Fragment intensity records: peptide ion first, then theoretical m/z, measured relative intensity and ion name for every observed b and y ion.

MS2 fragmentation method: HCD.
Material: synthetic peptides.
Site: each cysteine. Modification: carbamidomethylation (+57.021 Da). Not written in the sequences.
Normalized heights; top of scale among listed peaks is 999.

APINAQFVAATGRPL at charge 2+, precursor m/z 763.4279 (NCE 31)
132.102 9 y1
169.097 649 b2
229.155 193 y2
282.181 253 b3
385.256 44 y3
396.224 577 b4
442.277 254 y4
467.261 407 b5
543.325 331 y5
595.320 222 b6
614.362 483 y6
649.354 144 b13^2
679.383 10 y13^2
685.399 999 y7
697.881 18 b14^2
727.909 270 y14^2
742.388 123 b7
784.468 775 y8
841.457 92 b8
912.494 55 b9
931.536 972 y9
983.531 25 b10
1059.595 693 y10
1084.579 14 b11
1130.632 481 y11
1244.675 681 y12
1297.701 50 b13
1357.759 247 y13

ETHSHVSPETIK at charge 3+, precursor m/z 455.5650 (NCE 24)
147.113 269 y1
231.098 72 b2
260.197 33 y2
294.174 340 y5^2
296.627 103 b5^2
337.690 111 y6^2
346.162 165 b6^2
361.245 100 y3
368.156 35 b3
387.224 71 y7^2
389.678 289 b7^2
455.188 25 b4
455.753 50 y8^2
490.287 45 y4
499.269 353 y9^2
502.725 43 b9^2
553.249 80 b10^2
567.799 475 y10^2
587.340 999 y5
592.247 246 b5
609.791 12 b11^2
618.323 122 y11^2
674.372 740 y6
691.316 28 b6
773.440 120 y7
778.348 46 b7
910.499 21 y8
997.531 12 y9
1004.443 5 b9
1105.491 19 b10

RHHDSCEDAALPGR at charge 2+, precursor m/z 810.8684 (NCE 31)
175.119 168 y1
329.193 342 y3
431.226 132 b3
546.253 762 b4
554.715 113 b9^2
584.352 999 y6
590.233 239 b10^2
699.378 113 y7
732.818 448 y13^2
1037.385 790 b8
1075.484 736 y10
1190.511 175 y11
1292.544 357 b11
1327.570 126 y12
1464.628 269 y13

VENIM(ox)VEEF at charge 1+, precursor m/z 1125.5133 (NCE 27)
166.086 27 y1
229.118 98 b2
343.161 443 b3
424.171 80 y3
456.245 420 b4
603.281 999 b5
670.275 230 y5
702.349 488 b6
783.359 76 y6
831.392 280 b7
960.434 248 b8

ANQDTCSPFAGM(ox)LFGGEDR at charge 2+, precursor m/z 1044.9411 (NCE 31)
175.119 335 y1
186.087 189 b2
290.146 233 y2
314.146 216 b3
419.188 56 y3
429.173 200 b4
476.210 201 y4
530.221 190 b5
533.231 917 y5
656.803 121 y12^2
680.300 465 y6
690.251 69 b6
777.283 97 b7
793.384 299 y7
940.419 105 y8
997.441 582 y9
1068.478 314 y10
1215.546 98 y11
1312.599 999 y12
1399.631 386 y13
1559.662 192 y14
1660.709 71 y15

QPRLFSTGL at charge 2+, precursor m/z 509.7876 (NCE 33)
132.102 728 y1
189.123 999 y2
290.171 153 y3
321.690 5 b5^2
377.203 33 y4
382.220 36 b3
415.730 10 b7^2
444.240 400 b8^2
495.304 35 b4
524.271 7 y5
642.372 95 b5
729.404 146 b6
793.457 61 y7
830.452 135 b7
887.473 206 b8
890.509 67 y8

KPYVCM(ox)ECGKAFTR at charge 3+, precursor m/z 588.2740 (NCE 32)
175.119 212 y1
226.155 224 b2
276.167 97 y2
311.687 42 y5^2
324.662 16 b5^2
340.198 45 y6^2
389.218 72 b3
398.180 11 b6^2
420.213 206 y7^2
423.235 239 y3
462.701 21 b7^2
484.735 19 y8^2
488.287 110 b4
494.272 617 y4
558.252 91 y9^2
622.367 101 y5
635.275 12 b10^2
638.268 432 y10^2
648.317 59 b5
679.389 387 y6
687.802 382 y11^2
769.333 396 y12^2
795.353 29 b6
817.860 999 y13^2
839.419 240 y7
924.395 49 b7
968.462 157 y8
1084.426 21 b8
1115.497 68 y9
1141.448 32 b9
1275.528 107 y10
1374.596 37 y11
1537.660 15 y12

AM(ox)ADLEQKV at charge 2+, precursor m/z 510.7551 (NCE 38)
118.086 202 y1
219.080 999 b2
246.181 853 y2
374.240 294 y3
405.144 200 b4
503.282 290 y4
616.366 260 y5
731.393 231 y6
802.430 408 y7

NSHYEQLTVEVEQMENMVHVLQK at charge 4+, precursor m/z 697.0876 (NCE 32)
147.113 239 y1
275.171 236 y2
339.141 183 b3
380.156 226 b6^2
388.255 479 y3
427.749 72 y7^2
436.698 76 b7^2
487.222 350 b8^2
487.324 319 y4
502.204 213 b4
601.278 49 b10^2
614.812 199 y10^2
624.383 658 y5
631.247 338 b5
678.842 72 y11^2
723.451 268 y6
743.363 185 y12^2
759.306 999 b6
792.897 149 y13^2
854.492 173 y7
857.419 227 y14^2
872.390 480 b7
906.953 104 y15^2
968.535 189 y8
973.437 250 b8
1072.506 96 b9
1097.577 193 y9
1201.548 164 b10
1228.618 150 y10
1356.676 67 y11
1485.719 67 y12

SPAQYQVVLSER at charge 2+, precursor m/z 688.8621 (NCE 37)
175.119 279 y1
185.092 522 b2
256.129 366 b3
304.162 55 y2
384.188 256 b4
391.194 303 y3
504.278 293 y4
547.251 57 b5
603.346 444 y5
645.346 33 y11^2
675.310 34 b6
702.414 475 y6
774.378 16 b7
830.473 669 y7
993.536 999 y8
1121.595 393 y9
1192.632 455 y10
1202.605 16 b11
1289.685 9 y11

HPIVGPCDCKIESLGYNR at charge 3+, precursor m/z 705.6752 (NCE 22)
235.119 872 b2
348.203 117 b3
447.271 146 b4
452.225 69 y3
476.248 56 y8^2
509.247 318 y4
540.296 62 y9^2
620.311 999 y10^2
622.331 128 y5
639.310 280 b11^2
703.831 263 b12^2
709.363 363 y6
803.889 123 b14^2
806.366 76 y13^2
834.877 409 y14^2
838.405 576 y7
876.403 414 b8
884.411 313 y15^2
913.932 53 b16^2
940.953 946 y16^2
951.489 257 y8
989.480 890 y17^2
1036.434 122 b9
1164.529 84 b10

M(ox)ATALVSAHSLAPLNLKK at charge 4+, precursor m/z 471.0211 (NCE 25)
147.113 36 y1
219.080 588 b2
251.671 65 y4^2
275.208 86 y2
320.127 31 b3
356.739 475 y6^2
374.233 179 y10^3
388.292 142 y3
391.165 39 b4
392.258 78 y7^2
397.912 70 y11^3
426.922 398 y12^3
449.726 25 b9^2
459.945 404 y13^3
492.316 124 y9^2
493.242 80 b10^2
497.640 283 y14^3
502.335 628 y4
504.249 142 b5
521.319 171 y15^3
549.784 175 b11^2
555.002 285 y16^3
560.846 271 y10^2
578.681 63 y17^3
585.303 518 b12^2
596.364 124 y11^2
615.419 174 y5
639.880 901 y12^2
689.414 999 y13^2
712.472 437 y6
745.956 668 y14^2
781.475 297 y15^2
783.509 135 y7
896.593 29 y8
983.625 39 y9

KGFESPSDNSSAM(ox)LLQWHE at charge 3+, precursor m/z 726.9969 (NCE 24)
148.060 175 y1
285.119 358 y2
333.192 44 b3
413.216 50 y6^2
462.235 120 b4
471.199 596 y3
481.714 121 b9^2
486.734 224 y7^2
522.253 208 y8^2
525.230 300 b10^2
549.267 247 b5
565.769 73 y9^2
568.746 99 b11^2
599.257 841 y4
604.265 252 b12^2
609.285 47 y10^2
666.306 45 y11^2
677.783 838 b13^2
712.341 999 y5
733.352 139 b7
734.325 485 b14^2
790.867 199 b15^2
815.862 52 y14^2
825.425 654 y6
848.378 221 b8
854.896 61 b16^2
859.378 51 y15^2
962.421 285 b9
972.461 475 y7
1043.498 317 y8
1049.453 157 b10
1130.530 170 y9
1136.485 148 b11
1207.523 146 b12
1354.558 84 b13

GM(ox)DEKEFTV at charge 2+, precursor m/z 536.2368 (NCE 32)
118.086 751 y1
205.064 461 b2
219.134 999 y2
320.091 206 b3
353.639 35 b6^2
427.173 35 b7^2
449.134 165 b4
477.697 96 b8^2
577.229 108 b5
623.340 178 y5
706.271 488 b6
752.383 109 y6
853.340 578 b7
867.409 464 y7
954.387 282 b8